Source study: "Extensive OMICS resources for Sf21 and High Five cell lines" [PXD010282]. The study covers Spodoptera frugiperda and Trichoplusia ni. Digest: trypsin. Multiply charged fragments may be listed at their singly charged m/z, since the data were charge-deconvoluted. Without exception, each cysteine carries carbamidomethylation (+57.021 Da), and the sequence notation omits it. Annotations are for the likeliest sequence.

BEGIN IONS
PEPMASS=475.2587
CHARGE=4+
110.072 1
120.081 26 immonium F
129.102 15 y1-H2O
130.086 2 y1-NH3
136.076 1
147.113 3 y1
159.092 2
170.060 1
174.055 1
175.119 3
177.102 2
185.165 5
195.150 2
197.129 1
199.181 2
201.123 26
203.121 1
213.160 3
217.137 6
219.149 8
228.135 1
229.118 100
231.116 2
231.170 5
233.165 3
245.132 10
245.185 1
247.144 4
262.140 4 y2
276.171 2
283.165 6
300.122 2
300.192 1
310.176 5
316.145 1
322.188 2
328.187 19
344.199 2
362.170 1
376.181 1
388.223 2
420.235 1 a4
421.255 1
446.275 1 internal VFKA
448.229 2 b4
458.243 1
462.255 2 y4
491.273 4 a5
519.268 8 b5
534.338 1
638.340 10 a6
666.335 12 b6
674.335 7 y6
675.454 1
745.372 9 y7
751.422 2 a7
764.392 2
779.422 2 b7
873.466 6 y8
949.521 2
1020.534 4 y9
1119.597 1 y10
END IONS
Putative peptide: SRGFAFIVFKAPDSIDK
Conf.: confident
Next best: n/a
PTMs: none
Monoisotopic mass: 1897.0098 Da
Mass error: -2.2 ppm
Backbone bonds with an ion: 11 of 16